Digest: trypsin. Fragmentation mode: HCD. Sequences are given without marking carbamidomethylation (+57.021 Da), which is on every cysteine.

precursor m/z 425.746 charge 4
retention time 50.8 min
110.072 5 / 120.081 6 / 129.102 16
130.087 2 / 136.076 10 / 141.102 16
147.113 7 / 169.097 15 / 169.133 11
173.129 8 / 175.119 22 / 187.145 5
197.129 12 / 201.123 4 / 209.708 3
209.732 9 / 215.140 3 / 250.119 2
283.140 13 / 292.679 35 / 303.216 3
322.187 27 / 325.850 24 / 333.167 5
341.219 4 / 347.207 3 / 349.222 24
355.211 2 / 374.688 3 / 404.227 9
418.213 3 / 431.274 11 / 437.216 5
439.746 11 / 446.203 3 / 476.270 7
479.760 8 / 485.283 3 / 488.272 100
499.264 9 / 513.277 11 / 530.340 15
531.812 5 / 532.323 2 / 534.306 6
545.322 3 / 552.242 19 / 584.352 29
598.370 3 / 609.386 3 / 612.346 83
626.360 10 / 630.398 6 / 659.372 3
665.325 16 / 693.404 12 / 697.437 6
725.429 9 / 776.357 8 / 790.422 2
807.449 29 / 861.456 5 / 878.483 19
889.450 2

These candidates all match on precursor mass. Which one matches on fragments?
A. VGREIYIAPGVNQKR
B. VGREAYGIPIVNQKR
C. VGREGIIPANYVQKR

C fits best. Count of matched b and y ions: 5 for A, 6 for B and 16 for C.

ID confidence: confident
Fragment ions:
488.272 y8^2
612.346 b6
584.352 a6
807.449 y6
325.850 y8^3
175.119 y1
878.483 y7
129.102 a2
141.102 internal PA-CO
530.340 y4
169.097 internal PA
283.140 internal PAN
693.404 y5
439.746 y7^2
431.274 y3
136.076 imm(Y)
725.429 b7
499.264 b5
404.227 y6^2
479.760 y8-NH3^2
697.437 a7
534.306 y14^3
861.456 y7-NH3
446.203 internal PANY
303.216 y2
347.207 y5^2
790.422 y6-NH3